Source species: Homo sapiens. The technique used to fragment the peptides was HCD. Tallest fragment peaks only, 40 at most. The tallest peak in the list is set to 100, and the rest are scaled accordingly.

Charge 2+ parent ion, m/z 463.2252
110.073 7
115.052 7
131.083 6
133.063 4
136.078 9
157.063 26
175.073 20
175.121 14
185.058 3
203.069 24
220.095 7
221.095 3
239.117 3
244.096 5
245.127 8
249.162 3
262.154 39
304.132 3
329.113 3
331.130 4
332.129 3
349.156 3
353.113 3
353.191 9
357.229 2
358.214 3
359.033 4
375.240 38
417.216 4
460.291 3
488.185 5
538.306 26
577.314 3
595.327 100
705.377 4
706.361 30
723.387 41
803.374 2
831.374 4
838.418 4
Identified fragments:
m/z 175.121: y1+
m/z 262.154: y2+
m/z 375.240: y3+
m/z 538.306: y4+
m/z 595.327: y5+
m/z 723.387: y6+
m/z 838.418: y7+
m/z 203.069: b2+
m/z 331.130: b3+
m/z 245.127: y2-NH3+
m/z 357.229: y3-H2O+
m/z 358.214: y3-NH3+
m/z 577.314: y5-H2O+
m/z 705.377: y6-H2O+
m/z 706.361: y6-NH3+
m/z 353.191: y6-H2O++
m/z 185.058: b2-H2O+
m/z 175.073: a2+
m/z 221.095: GY internal
m/z 244.096: DQ internal
m/z 349.156: QGY internal
m/z 136.078: Y immonium
Leading candidate: SDQGYISR (confident)
Formula: C38H60N12O15
Calculated mass: 924.4301 Da
Protein: Interleukin-17 receptor A (IL17RA, Q96F46)
Taxon: Homo sapiens
Order not fixed by the main ion series: none